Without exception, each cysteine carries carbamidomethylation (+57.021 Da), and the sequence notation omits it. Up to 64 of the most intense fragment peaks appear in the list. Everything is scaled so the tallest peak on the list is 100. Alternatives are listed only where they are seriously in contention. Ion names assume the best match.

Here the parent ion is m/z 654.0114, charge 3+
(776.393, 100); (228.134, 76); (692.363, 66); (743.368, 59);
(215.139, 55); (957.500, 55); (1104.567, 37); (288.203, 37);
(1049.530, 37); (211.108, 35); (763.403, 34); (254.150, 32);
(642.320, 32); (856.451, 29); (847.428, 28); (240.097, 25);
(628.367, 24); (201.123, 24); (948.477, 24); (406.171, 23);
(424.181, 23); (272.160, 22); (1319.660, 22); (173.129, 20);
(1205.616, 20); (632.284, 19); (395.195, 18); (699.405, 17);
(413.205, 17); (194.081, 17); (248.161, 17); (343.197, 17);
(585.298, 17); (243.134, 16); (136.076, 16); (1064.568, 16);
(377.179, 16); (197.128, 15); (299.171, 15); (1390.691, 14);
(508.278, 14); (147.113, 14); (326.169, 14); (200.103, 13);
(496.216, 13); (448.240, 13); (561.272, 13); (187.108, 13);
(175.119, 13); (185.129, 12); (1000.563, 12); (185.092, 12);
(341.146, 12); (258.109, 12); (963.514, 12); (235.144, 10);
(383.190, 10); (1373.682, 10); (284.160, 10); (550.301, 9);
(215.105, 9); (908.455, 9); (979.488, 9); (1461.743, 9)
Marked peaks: 147.113 -> y1; 248.161 -> y2; 448.240 -> y4; 585.298 -> y5; 642.320 -> y6; 743.368 -> y7; 957.500 -> y9; 1205.616 -> y11; 1319.660 -> y12; 1390.691 -> y13; 1461.743 -> y14; 228.134 -> b2; 299.171 -> b3; 856.451 -> b9; 1104.567 -> b11; 211.108 -> b2-NH3; 254.150 -> internal-ASL-H2O; 272.160 -> internal-ASL; 343.197 -> internal-ASLA
Peptide call: VQASLAANTFTITGHAETK - high
Modified residues: none | Chemical formula: C85H138N24O29 | Calculated mass: 1959.0062 Da | Intensity explained: 37% | Species: Danio rerio | Measured neutral mass: 1959.012 Da | Stretches of unproven order: V1-Q2, S4-L5, A16-E17

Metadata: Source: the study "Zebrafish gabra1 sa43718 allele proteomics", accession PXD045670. Organism of origin: Danio rerio. Sample details: material: whole brain homogenate. Proteins were subjected to digestion with trypsin. Data acquired on Q Exactive.